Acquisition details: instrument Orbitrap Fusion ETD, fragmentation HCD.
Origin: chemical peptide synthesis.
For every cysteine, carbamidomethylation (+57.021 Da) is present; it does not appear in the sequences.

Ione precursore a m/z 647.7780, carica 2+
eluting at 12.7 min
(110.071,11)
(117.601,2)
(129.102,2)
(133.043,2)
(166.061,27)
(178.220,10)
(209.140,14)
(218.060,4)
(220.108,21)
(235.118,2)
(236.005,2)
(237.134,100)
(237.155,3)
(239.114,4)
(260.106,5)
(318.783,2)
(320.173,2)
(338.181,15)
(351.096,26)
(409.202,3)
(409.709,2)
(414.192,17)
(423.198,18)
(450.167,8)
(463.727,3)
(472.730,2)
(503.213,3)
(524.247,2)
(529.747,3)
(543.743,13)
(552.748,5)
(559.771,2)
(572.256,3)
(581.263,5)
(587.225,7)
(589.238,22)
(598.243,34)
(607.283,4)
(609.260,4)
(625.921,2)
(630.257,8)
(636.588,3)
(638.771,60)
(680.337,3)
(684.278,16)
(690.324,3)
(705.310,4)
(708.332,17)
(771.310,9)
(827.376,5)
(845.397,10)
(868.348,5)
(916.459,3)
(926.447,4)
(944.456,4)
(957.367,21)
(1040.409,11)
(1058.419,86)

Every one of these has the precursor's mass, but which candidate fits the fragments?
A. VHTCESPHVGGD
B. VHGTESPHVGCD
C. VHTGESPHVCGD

C (VHTGESPHVCGD). Match counts for b and y ions: 8 for A, 15 for B and 18 for C.

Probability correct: 99%
Assignments: imm(H) (110.071), imm(C(cam)) (133.043), a2 (209.140), int CG (218.060), int PH (235.118), b2 (237.134), int HT (239.114), int VC (260.106), b3-H2O (320.173), b3 (338.181), y3 (351.096), b8-H2O^2 (414.192), b8^2 (423.198), y4 (450.167), b9-H2O^2 (463.727), b9^2 (472.730), b5 (524.247), b10-H2O^2 (543.743), b10^2 (552.748), b11-H2O^2 (572.256), b11^2 (581.263), y5 (587.225), y11-H2O^2 (589.238), y11^2 (598.243), prec-H2O^2 (638.771), a7 (680.337), y6 (684.278), b7-H2O (690.324), b7 (708.332), y7 (771.310), b8-H2O (827.376), b8 (845.397), a9 (916.459), b9-H2O (926.447), b9 (944.456), y9 (957.367), y10-H2O (1040.409), y10 (1058.419)